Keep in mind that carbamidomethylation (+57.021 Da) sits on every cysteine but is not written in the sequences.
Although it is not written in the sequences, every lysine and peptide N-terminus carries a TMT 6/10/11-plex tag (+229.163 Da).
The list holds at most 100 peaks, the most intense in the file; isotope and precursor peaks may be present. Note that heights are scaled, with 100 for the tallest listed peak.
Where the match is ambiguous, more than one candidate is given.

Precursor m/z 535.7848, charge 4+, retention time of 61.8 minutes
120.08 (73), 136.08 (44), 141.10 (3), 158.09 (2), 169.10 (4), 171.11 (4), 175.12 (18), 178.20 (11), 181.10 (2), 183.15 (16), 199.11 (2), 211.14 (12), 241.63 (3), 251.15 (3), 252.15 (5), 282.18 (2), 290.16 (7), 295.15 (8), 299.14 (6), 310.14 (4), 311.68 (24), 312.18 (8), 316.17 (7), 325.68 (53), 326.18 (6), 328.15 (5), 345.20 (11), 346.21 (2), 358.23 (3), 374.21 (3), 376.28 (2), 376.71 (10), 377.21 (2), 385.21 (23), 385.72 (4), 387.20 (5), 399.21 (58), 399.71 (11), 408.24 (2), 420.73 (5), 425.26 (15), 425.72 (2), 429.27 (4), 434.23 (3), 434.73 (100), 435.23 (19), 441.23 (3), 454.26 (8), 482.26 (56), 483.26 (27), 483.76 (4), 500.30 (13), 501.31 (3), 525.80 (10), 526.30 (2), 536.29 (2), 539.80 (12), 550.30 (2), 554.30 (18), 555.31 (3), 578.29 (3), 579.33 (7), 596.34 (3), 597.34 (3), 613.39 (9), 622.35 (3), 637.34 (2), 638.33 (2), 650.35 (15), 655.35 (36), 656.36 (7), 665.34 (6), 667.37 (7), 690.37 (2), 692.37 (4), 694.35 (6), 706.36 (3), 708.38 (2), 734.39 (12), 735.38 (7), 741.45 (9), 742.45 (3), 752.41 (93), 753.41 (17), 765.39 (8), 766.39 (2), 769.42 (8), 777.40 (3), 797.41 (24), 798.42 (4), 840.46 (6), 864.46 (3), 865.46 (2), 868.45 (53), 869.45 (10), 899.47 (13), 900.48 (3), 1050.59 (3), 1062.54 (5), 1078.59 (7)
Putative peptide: DHPAFAPLYFPTELHR
Confidence: firm, 99%
Other possibilities: none found
Modified residues: only the fixed ones
Elemental formula: C99[13C]4H147N24[15N]O25
Calculated mass: 2139.1104 Da
Error: -0.2 ppm
Matched intensity: 82%
Bonds covered: 13 of 15
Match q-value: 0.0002
Species: Mus musculus
Residues whose order the peaks leave open: P7-L8, L14-H15
Fragment matches:
120.08: imm(F)
136.08: imm(Y)
141.10: int PA-CO
158.09: y1-NH3
169.10: int PA
171.11: int PT-CO
175.12: y1
181.10: int PT-H2O
183.15: int PL-CO
199.11: int PT
211.14: int PL
241.63: b2^2
251.15: int LH
282.18: int APL
290.16: b3^2
295.15: y2-NH3
310.14: int PTE-H2O
316.17: int PAF
325.68: b4^2
326.18: b4^2 13C
328.15: int PTE
345.20: b1
374.21: int PLY
376.71: y6^2
377.21: y6^2 13C
387.20: int PAFA
399.21: b5^2
399.71: b5^2 13C
408.24: y3-NH3
425.26: y3
425.72: b6-H2O^2
434.73: b6^2
435.23: b6^2 13C
441.23: y7-H2O^2
454.26: a2
482.26: b2
483.26: b2 13C
536.29: y4-H2O
539.80: b8^2
554.30: y4
555.31: y4 13C
578.29: int PTELH
597.34: int PAFAPL
622.35: a4
637.34: y5-H2O
638.33: y5-NH3
650.35: b4
655.35: y5
656.36: y5 13C
734.39: y6-H2O
735.38: y6-NH3
752.41: y6
753.41: y6 13C
769.42: a5
797.41: b5
798.42: b5 13C
840.46: a6
868.45: b6
869.45: b6 13C
899.47: y7
900.48: y7 13C
1050.59: a8
1062.54: y8
1078.59: b8

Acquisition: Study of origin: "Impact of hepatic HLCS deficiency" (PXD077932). Species sampled: Mus musculus. The digestion used trypsin. Tandem mass spectra were obtained on Orbitrap Fusion Lumos by means of HCD fragmentation.